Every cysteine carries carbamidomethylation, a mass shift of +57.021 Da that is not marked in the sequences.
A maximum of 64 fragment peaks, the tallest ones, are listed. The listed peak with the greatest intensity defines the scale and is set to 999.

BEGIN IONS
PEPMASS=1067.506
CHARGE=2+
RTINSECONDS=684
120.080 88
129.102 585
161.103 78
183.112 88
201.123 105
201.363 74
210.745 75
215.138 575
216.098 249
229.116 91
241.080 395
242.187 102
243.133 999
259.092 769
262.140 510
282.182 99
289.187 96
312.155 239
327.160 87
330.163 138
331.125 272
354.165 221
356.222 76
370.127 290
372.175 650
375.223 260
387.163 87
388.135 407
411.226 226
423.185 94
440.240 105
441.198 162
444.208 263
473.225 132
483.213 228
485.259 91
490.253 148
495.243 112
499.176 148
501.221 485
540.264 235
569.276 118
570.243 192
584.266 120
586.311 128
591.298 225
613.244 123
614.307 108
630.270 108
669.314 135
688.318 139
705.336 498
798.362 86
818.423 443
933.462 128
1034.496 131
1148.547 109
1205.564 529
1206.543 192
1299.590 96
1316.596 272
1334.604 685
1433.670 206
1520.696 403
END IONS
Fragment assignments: y2 at 262.140; y3 at 375.223; y4 at 490.253; y5 at 591.298; y6 at 705.336; y7 at 818.423; y8 at 933.462; y9 at 1034.496; y10 at 1148.547; y11 at 1205.564; y12 at 1334.604; y13 at 1433.670; y14 at 1520.696; b2 at 243.133; b3 at 372.175; b4 at 501.221; b5 at 614.307; b12 at 1316.596; y4-NH3 at 473.225; y6-NH3 at 688.318; b3-H2O at 354.165; b4-H2O at 483.213; a2 at 215.138; a5 at 586.311; internal LS-H2O at 183.112; internal LS at 201.123; internal NT at 216.098; internal VE at 229.116; internal EE-H2O at 241.080; internal LK at 242.187; internal EE at 259.092; internal ELS-H2O at 312.155; internal ELS at 330.163; internal NTD at 331.125; internal EEE-H2O at 370.127; internal EEE at 388.135; internal NTDI at 444.208
Candidate: LEEELSVEGNTDINTDLKD
Probability: 99%
Modifications: none; Chemical formula: C88H144N22O39; Share of listed intensity explained: 76%; Neutral mass: 2132.997 Da; Order taken from the database: L1-E2, K18-D19

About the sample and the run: Cleaved with trypsin. These spectra were measured on Orbitrap Fusion Lumos.